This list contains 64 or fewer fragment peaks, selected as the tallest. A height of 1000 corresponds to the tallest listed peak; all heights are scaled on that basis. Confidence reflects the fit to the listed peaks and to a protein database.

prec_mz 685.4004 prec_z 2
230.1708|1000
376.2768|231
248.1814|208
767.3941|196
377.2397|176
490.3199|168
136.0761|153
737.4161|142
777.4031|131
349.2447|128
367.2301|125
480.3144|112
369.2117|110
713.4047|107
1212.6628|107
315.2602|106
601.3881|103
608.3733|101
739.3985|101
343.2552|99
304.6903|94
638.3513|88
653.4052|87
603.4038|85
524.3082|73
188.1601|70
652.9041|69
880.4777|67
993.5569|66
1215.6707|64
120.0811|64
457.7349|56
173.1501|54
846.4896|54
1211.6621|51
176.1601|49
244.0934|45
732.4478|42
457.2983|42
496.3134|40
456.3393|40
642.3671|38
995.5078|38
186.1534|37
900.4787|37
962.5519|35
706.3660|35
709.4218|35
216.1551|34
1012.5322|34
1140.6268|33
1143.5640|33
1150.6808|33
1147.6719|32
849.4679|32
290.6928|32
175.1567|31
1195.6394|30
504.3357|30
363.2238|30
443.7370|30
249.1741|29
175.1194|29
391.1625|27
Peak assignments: 120.0811 [Imm-F], 230.1708 [whole tag], 349.2447 [a1], 376.2768 [y1], 377.2397 [b1], 391.1625 [int. FNE], 490.3199 [y2], 496.3134 [a2], 524.3082 [b2], 603.4038 [y3], 638.3513 [b3], 732.4478 [y4], 739.3985 [a4], 767.3941 [b4], 846.4896 [y5], 880.4777 [b5], 993.5569 [y6]
Shortlist: {"(tmt)-FFNEINK(tmt)": "firm, 99%"}
Modifications: a TMT 6/10/11-plex tag on the N-terminus and a TMT 6/10/11-plex tag on K7 | Formula: C59[13C]8H102N12[15N]2O16 | Calculated monoisotopic mass: 1368.7807 Da | Intensity explained: 46% | Bonds covered: 6 of 6 | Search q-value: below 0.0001 | Precursor neutral mass: 1368.786 Da | Order taken from the database: none

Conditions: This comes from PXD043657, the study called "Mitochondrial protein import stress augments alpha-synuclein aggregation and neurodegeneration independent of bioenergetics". This sample is of Mus musculus origin. Sample conditions: material: spinal cord, Triton X-100 insoluble fraction; extract: 0.5% Triton X-100 insoluble fraction. Proteins were subjected to digestion with trypsin. Instrument used: Orbitrap Fusion Lumos.